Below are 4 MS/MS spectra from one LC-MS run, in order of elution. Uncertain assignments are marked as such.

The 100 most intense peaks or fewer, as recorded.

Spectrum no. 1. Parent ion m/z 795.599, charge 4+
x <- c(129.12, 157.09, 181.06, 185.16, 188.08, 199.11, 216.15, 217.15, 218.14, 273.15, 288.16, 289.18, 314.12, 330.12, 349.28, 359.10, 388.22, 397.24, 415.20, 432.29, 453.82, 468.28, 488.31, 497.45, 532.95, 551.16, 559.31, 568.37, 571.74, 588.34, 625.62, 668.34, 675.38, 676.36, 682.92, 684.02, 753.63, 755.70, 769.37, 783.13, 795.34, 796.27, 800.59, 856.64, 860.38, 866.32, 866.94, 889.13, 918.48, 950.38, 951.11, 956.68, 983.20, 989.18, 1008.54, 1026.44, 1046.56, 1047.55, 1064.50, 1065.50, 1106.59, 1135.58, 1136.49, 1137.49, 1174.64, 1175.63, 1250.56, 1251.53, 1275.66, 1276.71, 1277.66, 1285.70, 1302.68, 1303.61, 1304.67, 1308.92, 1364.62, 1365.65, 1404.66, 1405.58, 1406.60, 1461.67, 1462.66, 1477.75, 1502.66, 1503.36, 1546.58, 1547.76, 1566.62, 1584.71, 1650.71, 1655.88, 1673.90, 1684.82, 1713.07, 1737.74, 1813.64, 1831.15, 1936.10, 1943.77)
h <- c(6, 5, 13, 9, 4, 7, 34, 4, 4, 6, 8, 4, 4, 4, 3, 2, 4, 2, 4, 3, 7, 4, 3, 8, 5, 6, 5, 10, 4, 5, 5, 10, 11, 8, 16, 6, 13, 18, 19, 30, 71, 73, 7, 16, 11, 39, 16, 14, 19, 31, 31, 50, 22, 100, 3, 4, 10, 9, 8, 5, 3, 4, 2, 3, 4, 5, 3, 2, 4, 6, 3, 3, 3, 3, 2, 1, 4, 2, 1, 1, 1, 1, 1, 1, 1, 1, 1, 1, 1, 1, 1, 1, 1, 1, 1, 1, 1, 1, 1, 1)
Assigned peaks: nothing assigned
Top candidate: not identified

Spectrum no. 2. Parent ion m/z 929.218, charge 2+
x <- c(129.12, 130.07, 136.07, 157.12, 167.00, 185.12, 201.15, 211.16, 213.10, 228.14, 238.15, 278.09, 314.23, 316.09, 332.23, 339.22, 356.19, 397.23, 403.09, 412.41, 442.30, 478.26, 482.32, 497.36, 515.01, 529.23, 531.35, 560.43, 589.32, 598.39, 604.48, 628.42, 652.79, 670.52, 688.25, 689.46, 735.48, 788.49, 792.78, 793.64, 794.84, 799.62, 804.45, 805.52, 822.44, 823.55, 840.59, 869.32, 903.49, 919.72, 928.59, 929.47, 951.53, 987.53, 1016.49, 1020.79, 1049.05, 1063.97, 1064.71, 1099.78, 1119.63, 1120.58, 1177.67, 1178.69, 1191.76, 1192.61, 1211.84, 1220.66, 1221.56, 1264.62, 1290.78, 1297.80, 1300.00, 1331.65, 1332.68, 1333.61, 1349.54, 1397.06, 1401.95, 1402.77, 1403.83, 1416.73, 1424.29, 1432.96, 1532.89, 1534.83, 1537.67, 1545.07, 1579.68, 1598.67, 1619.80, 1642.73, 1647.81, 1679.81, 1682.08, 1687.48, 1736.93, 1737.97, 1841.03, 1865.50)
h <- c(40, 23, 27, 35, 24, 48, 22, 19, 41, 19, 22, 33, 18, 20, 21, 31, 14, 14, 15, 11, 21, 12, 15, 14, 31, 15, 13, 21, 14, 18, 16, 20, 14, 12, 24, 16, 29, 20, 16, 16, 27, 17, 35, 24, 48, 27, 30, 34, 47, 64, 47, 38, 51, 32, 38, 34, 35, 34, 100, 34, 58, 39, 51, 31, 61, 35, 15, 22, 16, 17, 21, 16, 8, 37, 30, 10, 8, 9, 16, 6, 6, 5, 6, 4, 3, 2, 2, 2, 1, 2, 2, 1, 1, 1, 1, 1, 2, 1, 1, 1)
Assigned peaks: nothing assigned
Top candidate: not identified

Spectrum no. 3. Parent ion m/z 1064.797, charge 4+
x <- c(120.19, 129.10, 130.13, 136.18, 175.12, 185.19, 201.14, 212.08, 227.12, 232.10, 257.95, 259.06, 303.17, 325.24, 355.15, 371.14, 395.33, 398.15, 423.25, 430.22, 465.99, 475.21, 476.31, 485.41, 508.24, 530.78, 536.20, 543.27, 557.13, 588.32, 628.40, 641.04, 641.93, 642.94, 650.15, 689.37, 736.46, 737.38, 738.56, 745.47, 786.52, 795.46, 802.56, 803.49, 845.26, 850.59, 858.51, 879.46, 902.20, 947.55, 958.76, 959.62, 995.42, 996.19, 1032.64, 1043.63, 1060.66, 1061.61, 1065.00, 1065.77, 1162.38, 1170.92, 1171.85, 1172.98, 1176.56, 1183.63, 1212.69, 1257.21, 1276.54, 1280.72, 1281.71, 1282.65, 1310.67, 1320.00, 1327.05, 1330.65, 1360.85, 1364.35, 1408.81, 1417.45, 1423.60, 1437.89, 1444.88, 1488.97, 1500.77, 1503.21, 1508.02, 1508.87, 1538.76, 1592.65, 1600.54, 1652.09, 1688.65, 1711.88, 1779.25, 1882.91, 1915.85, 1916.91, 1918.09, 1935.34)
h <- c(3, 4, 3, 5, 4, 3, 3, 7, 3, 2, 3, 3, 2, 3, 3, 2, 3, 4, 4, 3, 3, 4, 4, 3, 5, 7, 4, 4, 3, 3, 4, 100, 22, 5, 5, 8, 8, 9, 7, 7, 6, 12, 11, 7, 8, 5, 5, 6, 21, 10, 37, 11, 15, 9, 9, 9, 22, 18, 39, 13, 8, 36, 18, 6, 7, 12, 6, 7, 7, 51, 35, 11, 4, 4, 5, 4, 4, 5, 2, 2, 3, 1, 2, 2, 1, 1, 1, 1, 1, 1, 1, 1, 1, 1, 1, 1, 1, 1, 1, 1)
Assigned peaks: nothing assigned
Top candidate: no reliable match

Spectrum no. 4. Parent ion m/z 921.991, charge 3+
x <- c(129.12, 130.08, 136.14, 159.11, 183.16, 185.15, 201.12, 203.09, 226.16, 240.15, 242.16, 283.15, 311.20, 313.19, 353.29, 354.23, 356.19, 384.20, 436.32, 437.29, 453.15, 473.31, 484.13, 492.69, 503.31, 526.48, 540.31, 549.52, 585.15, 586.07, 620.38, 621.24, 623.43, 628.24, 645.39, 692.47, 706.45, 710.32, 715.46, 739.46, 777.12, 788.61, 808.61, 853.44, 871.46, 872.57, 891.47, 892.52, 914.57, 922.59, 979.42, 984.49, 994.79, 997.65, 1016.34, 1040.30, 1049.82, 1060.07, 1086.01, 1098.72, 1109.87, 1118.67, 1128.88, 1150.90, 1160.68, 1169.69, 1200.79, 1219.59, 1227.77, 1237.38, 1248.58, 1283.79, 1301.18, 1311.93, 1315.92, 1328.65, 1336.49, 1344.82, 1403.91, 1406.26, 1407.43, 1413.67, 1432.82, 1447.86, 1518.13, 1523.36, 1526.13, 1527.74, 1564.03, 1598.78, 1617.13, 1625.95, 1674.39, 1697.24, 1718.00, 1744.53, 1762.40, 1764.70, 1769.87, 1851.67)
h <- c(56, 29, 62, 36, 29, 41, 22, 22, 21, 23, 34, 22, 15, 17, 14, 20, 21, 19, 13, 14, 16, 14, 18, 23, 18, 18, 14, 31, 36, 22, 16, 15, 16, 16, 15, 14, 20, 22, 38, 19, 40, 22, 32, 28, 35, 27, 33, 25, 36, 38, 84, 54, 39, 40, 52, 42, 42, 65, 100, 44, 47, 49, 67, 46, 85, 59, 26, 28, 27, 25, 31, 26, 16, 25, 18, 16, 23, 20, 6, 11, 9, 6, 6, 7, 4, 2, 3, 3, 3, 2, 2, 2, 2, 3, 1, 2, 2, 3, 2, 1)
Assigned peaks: nothing assigned
Top candidate: not identified

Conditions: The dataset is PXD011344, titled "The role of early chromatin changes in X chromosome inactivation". Material from Mus musculus was analysed. Conditions of this sample: strain: TX1072 female embryonic stem cell line or derived clone; material: embryonic stem cell nuclear extract; extract: anti-FLAG immunoprecipitation, on-bead digest. The digesting enzyme was trypsin. Spectra from Orbitrap Fusion, fragmentation method HCD. Fragment masses are of low resolution, good to about 0.5 m/z.